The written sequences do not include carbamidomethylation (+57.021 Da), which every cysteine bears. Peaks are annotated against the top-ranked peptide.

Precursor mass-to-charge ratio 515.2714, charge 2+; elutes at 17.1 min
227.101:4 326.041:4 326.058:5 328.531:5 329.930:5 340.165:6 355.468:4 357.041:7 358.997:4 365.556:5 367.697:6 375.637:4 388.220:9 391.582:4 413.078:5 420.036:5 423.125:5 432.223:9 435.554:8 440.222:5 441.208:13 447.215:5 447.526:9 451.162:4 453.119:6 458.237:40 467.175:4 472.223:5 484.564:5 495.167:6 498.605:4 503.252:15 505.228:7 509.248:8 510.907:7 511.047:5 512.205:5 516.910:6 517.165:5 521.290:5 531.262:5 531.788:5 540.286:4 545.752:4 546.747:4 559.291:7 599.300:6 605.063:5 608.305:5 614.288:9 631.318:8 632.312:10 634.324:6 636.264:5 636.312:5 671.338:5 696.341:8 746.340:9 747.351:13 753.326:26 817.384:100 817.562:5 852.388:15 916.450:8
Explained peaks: y_8 at 817.384, y_5 at 503.252, y_7 at 746.340, y_4 at 432.223, y_6-NH3 at 614.288, y_9 at 916.450, y_6 at 631.318
Best hit: LVADQADAAR
Probability: 99%
Other possibilities: nothing close
Formula: C42H72N14O16
Precursor error: +3.1 ppm
Intensity explained: 29%
Cleavages seen: 6 of 9
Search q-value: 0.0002
Organism: Caulobacter vibrioides
Precursor neutral mass: 1028.528 Da

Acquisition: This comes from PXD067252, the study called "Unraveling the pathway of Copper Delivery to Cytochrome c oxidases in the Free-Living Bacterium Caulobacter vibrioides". Sampled organism(s): Caulobacter vibrioides NA1000. Cleavage enzyme: trypsin. Instrument used: timsTOF Pro.